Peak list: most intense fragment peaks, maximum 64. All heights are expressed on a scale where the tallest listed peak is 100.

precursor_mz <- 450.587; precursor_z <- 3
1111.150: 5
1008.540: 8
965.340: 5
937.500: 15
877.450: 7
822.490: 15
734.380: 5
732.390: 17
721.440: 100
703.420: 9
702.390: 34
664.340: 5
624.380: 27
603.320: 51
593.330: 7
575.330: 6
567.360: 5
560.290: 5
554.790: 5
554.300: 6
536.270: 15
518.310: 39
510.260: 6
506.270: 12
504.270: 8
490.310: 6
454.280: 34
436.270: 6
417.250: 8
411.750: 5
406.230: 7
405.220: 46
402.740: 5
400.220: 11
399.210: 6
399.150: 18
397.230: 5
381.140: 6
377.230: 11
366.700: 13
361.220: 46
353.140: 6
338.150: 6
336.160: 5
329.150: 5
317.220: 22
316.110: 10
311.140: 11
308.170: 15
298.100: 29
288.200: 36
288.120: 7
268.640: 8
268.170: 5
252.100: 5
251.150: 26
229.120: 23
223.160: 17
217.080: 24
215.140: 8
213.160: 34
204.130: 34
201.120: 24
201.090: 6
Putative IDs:
#1 IVEADTPGIHIGK (99%)
Modified residues: none
Chemical formula: C60H100N16O19
Calculated mass: 1348.7351 Da
Intensity explained: 39%
Backbone bonds with an ion: 9 of 12
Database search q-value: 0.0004
Neutral mass: 1348.739 Da
Specificity: one end was not made by the enzyme
Order not shown by the fragments: I1-V2, I11-K13
Labelled peaks: 213.160 = b2 | 288.120 = int ADT | 308.170 = int GIH | 317.220 = y3 | 361.220 = y7 2+ | 402.740 = y8-H2O 2+ | 411.750 = y8 2+ | 436.270 = y4-H2O | 454.280 = y4 | 510.260 = b5-H2O | 518.310 = int PGIHI | 560.290 = y11-H2O 2+ | 567.360 = y5 | 575.330 = int PGIHIG | 624.380 = y6 | 721.440 = y7 | 822.490 = y8 | 937.500 = y9 | 1008.540 = y10

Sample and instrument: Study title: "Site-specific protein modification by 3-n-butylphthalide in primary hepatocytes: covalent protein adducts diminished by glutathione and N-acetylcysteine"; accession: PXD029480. In terms of species, the sample is from Rattus norvegicus. The protease here was trypsin. MS instrument: Q Exactive HF-X.